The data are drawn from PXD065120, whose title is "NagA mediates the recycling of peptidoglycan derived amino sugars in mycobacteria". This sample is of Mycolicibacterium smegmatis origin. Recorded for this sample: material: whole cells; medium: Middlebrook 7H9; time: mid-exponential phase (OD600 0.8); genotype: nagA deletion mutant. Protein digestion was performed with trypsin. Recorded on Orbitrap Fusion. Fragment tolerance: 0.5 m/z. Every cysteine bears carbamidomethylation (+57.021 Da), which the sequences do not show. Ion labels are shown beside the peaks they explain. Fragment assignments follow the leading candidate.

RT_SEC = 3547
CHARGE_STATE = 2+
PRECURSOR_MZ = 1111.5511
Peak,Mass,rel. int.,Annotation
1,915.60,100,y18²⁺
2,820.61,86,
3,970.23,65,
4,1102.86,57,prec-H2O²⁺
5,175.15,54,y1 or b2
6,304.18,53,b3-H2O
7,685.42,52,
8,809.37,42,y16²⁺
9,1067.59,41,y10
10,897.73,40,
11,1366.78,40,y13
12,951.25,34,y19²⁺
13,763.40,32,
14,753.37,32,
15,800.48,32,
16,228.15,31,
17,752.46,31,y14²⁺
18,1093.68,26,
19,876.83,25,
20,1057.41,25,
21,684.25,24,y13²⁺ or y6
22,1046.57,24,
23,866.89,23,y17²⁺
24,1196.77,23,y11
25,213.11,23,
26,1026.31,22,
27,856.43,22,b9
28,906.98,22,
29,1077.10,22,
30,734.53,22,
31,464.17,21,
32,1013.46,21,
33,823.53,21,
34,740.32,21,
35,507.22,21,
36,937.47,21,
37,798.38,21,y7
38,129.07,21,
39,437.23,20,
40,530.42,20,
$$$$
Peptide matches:
1. SSFAPDGGHGLEGLVNSHALTR (99%)
Share of listed intensity explained: 42%
Backbone bonds with an ion: 9 of 21
Protein match: amidase (MSMEG_3505, A0QY21)
Protein's organism: Mycolicibacterium smegmatis
Stretches of unproven order: S1-F3, G10-L11, G13-V15, N16-R22